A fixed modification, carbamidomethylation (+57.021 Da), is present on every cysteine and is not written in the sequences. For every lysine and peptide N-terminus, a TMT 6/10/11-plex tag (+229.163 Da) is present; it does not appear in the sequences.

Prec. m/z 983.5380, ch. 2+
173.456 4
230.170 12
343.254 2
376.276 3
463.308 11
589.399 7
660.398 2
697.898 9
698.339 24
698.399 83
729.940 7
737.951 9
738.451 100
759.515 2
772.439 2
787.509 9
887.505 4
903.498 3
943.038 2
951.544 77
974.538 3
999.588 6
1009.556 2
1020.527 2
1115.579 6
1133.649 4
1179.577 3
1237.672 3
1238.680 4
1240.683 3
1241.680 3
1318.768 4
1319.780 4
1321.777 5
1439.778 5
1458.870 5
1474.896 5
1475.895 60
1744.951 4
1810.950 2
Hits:
  EAKPDELM[+15.9949]DSK - 90%
Elemental formula: C76[13C]12H147N16[15N]3O28S | Calculated monoisotopic mass: 1965.0697 Da | Intensity explained: 28% | Bonds covered: 4 of 10 | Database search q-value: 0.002 | Source protein: Vesicle-associated membrane protein-associated protein A (VAPA, Q9P0L0) | Observed mass: 1965.061 Da
Fragment assignments: 376.276: y1, 463.308: y2, 1179.577: y8, 787.509: b3, 999.588: b5, 903.498: y6-CH4SO, 1115.579: y8-CH4SO, 1439.778: b9-CH4SO, 759.515: a3, 951.544: precursor-CH4SO++, 974.538: precursor-H2O++, 230.170: tag ion

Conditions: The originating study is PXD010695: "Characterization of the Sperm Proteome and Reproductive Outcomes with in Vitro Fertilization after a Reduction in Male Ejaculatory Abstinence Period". Taxon: Homo sapiens. The protein sample was treated with trypsin for digestion. The instrument in this experiment was Orbitrap Fusion; ions were fragmented by HCD.